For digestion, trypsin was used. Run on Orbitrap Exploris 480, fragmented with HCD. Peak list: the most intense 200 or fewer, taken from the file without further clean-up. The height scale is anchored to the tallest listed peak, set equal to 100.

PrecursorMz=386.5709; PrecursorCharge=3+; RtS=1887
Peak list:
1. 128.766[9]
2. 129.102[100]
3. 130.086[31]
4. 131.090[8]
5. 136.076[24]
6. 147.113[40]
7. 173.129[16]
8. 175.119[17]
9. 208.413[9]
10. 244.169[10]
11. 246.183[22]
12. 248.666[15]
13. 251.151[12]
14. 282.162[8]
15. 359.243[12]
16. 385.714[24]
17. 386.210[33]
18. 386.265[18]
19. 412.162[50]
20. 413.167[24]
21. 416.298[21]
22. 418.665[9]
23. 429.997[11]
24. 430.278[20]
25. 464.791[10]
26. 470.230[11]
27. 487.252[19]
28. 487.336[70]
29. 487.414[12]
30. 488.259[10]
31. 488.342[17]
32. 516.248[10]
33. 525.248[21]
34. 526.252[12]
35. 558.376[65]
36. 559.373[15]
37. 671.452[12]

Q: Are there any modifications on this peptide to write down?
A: No modification to report.

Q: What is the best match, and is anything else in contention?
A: {"TKEQLAALRK": "98%"}

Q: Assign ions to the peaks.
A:
* 147.113 = y1
* 416.298 = y3
* 487.336 = y4
* 244.169 = y4 2+
* 558.376 = y5
* 671.452 = y6
* 464.791 = y8 2+
* 487.252 = b4
* 129.102 = y1-H2O
* 130.086 = y1-NH3
* 470.230 = b4-NH3
* 131.090 = y1-NH3 13C
* 488.259 = b4 13C
* 488.342 = y4 13C

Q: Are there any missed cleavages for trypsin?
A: n = 2; after K2 and R9.

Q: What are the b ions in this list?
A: b4.